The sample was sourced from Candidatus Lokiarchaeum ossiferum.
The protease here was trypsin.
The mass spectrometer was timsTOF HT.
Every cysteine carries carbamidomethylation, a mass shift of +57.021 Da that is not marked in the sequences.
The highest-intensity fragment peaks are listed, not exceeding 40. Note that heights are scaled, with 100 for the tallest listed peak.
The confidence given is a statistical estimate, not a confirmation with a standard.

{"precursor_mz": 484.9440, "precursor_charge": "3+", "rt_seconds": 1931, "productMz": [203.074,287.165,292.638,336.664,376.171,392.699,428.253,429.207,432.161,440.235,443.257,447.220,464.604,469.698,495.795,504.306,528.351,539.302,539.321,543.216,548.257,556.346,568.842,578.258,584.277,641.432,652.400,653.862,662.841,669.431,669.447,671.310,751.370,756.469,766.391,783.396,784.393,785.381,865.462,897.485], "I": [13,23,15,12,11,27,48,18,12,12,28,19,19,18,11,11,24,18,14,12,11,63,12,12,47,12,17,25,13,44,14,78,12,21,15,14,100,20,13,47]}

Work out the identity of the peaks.
784.393 y8
671.310 y7
556.346 b6
584.277 y6
897.485 y9
669.431 b7
443.257 b5
392.699 y8++
653.862 b14++
528.351 a6
447.220 y5
429.207 y5-H2O
652.400 b7-NH3
292.638 y6++
766.391 y8-H2O
539.321 b11++
440.235 y9-H2O++
641.432 a7

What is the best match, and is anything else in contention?
KGGSLLLLSHAGGDK
Confidence in the match: 0.99
Competing matches: -

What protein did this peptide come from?
IFT52 GIFT domain-containing protein (NEF87_003477, A0ABY6HUI4), residues 80 to 94.

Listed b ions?
b5, b6, b7, b11 and b14.

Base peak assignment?
That's y8 at m/z 784.393, in other words the last 8 residues (LSHAGGDK), charge 1+.